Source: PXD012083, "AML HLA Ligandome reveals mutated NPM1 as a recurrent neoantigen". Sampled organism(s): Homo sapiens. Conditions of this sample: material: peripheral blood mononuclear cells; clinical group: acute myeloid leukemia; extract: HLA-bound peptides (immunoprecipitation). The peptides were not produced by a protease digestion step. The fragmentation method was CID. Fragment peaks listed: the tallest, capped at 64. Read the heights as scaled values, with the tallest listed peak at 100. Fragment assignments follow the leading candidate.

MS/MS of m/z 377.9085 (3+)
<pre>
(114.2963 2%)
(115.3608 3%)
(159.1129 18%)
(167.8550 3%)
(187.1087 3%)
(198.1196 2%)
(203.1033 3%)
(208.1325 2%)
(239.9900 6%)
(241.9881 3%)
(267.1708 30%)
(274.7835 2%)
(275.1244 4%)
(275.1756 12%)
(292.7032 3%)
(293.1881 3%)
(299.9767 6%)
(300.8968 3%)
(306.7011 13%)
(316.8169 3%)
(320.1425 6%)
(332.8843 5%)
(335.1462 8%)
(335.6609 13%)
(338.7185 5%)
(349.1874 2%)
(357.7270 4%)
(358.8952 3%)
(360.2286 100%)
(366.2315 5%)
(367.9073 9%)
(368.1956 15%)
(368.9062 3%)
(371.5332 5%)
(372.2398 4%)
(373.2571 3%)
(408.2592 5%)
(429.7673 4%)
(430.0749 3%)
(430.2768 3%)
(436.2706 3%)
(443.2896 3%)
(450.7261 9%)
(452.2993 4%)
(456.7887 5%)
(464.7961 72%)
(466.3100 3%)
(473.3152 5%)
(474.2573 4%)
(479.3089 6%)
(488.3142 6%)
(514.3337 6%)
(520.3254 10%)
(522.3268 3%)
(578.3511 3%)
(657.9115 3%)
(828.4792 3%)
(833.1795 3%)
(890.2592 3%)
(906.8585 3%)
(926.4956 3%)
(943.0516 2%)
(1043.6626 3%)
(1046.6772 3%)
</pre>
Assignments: a2 159.1129 | b2 187.1087 | b5++ 306.7011 | y5++ 338.7185 | parent-NH3+++ 372.2398 | y3 373.2571 | y6-NH3++ 408.2592 | b7++ 429.7673 | y7-NH3++ 464.7961 | y7++ 473.3152 | b8++ 479.3089 | y8-NH3++ 514.3337 | y4 520.3254
Call: SVLRRFVVR (prob. 0.99)
Modifications: none | Elemental formula: C51H90N18O11 | Theoretical neutral mass: 1130.7036 Da | Error: +0.0 ppm | Explained intensity: 31% | Protein: Lipid droplet-regulating VLDL assembly factor AUP1 (AUP1, Q9Y679) | Location: 59-67 | Neutral mass: 1130.704 Da | Order not shown by the fragments: S1-V2, L3-R4